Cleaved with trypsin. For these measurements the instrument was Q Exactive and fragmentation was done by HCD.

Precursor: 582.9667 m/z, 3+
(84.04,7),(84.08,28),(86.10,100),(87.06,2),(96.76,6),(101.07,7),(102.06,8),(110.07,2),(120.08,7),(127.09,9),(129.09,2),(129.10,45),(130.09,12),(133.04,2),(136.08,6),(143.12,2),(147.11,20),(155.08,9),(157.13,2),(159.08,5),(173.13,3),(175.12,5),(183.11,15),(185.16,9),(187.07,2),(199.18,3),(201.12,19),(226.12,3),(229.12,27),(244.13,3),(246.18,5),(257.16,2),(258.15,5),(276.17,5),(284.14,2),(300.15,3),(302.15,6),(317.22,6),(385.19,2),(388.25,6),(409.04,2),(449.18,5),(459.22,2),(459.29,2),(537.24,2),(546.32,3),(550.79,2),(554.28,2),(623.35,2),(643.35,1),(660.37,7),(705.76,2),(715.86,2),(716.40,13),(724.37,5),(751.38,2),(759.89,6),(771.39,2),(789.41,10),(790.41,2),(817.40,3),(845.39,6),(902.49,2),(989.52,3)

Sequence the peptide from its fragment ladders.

The precursor's neutral mass is 1745.878 Da, given m/z 582.9667 and charge 3+.

y ions read from the C-terminal end; the starting point is water plus a proton (19.018):
y1 147.11: +128.09 = K
y2 246.18: +99.07 = V
y3 317.22: +71.04 = A
y4 388.25: +71.03 = A
y5 459.29: +71.04 = A
y6 546.32: +87.03 = S
y7 660.37: +114.05 = N
y8 789.41: +129.04 = E
y9 902.49: +113.08 = L/I
y10 989.52: +87.03 = S
Subtracting the last y ion from MH+: 757.37 = an open gap

In the b series, reading runs from the N-terminus and begins at a proton (1.007):
b2 229.12: +228.11 = a gap (could be D + L/I, or E + V, or M + P, in either order)
b3 300.15: +71.03 = A
b? 845.39: +545.24 = an open gap

From b 300.15, y 989.52 and the neutral mass: 458.22 = an open gap

These steps get as far as {228.11}A{458.22}SLENSAAAVK, leaving the gaps open. Read L as L or I.

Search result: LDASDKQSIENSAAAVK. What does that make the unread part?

228.11: LD, 228.111 by calculation
458.22: SDKQ, 458.213 by calculation
The peptide's calculated mass is 1745.880 Da.

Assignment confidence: confident
Ion assignments:
84.04 → immonium E-H2O
84.08 → immonium K-NH3
86.10 → immonium L/I
87.06 → immonium N
101.07 → immonium Q
102.06 → immonium E
129.10 → y1-H2O
130.09 → y1-NH3
147.11 → y1
159.08 → int. AS
187.07 → int. DA
201.12 → a2
229.12 → b2
244.13 → int. DK
246.18 → y2
257.16 → int. KQ
300.15 → b3
317.22 → y3
388.25 → y4
459.29 → y5
546.32 → y6
623.35 → y12++
660.37 → y7
715.86 → y14-NH3++
724.37 → y14++
751.38 → y15-NH3++
759.89 → y15++
771.39 → y8-H2O
789.41 → y8
817.40 → y16++
845.39 → b8
902.49 → y9
989.52 → y10